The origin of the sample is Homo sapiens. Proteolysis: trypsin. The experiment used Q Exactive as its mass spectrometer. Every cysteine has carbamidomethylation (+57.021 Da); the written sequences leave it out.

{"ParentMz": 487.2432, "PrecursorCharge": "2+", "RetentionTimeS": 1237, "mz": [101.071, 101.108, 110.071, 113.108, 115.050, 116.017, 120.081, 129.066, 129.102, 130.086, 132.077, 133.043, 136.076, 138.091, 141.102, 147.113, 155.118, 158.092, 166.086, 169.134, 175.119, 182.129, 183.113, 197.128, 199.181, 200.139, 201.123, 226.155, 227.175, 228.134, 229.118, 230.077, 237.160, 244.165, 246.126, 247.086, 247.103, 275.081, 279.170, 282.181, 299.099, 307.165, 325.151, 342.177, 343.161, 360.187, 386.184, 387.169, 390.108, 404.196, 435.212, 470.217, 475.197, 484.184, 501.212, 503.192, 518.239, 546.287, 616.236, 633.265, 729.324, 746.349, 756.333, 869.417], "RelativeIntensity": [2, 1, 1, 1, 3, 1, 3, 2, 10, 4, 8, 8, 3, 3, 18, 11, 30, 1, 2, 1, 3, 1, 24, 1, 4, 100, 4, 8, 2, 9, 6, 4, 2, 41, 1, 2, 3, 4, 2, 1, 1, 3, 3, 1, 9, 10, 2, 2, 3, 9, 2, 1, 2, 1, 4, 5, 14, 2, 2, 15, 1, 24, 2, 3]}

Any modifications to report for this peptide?
No, none to report.

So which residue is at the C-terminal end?
Lysine (K)

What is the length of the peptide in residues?
The peptide has 8 residues.

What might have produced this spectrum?
NILDNCPK (prob. 99%)

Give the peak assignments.
  200.139 a2
  244.165 y2
  746.349 y6
  633.265 y5
  518.239 y4
  147.113 y1
  129.102 y1-H2O
  343.161 int. LDN
  404.196 y3
  228.134 b2
  226.155 y2-H2O
  133.043 imm C(cam)
  229.118 int. LD
  503.192 int. LDNC
  130.086 y1-NH3
  199.181 int. IL-CO
  501.212 y4-NH3
  230.077 int. DN
  201.123 int. LD-CO
  275.081 int. NC
  390.108 int. DNC
  387.169 y3-NH3
  616.236 y5-NH3
  247.086 int. NC-CO
  227.175 int. IL
  386.184 y3-H2O
  729.324 y6-NH3
  101.108 imm K

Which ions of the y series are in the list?
y1, y2, y3, y4, y5 and y6.